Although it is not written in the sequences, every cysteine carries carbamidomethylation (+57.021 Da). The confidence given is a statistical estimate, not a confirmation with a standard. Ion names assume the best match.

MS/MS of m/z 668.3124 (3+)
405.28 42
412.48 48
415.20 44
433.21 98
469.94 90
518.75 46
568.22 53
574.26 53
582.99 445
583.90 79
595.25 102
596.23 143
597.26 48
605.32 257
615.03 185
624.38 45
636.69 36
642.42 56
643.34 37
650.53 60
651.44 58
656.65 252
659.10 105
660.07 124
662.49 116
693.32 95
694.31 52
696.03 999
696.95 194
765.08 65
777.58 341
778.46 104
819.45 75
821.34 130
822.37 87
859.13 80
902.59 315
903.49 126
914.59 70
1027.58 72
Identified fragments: 412.48 y6(2+) | 469.94 y7(2+) +D | 582.99 y9(2+) +PE | 696.03 y11(2+) +PE | 777.58 y12(2+) +Y | 518.75 y12(3+) | 859.13 y13(2+) +Y | 902.59 y14(2+) +S | 433.21 b4-NH3 | 595.25 b5-H2O | 693.32 b6-NH3 | 821.34 b7-H2O | 596.23 b5-NH3 or y14-H2O(3+) | 662.49 precursor-H2O(3+) | 694.31 b6-NH3+i
Suggested sequence: QASYYPEPEDKMEFIR (confidence 99%)
PTMs: none
Monoisotopic mass: 2001.9142 Da
Backbone bonds with an ion: 7 of 15
Neutral mass: 2001.915 Da

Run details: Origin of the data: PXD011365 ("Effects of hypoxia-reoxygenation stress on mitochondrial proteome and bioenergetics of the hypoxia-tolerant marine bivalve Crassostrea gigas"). Sample source (organism): Magallana gigas. Recorded for this sample: material: gill mitochondria; extract: phosphoprotein-enriched mitochondrial proteins. Proteins were digested with trypsin. Fragments were measured at unit resolution, so match them within 0.5 m/z.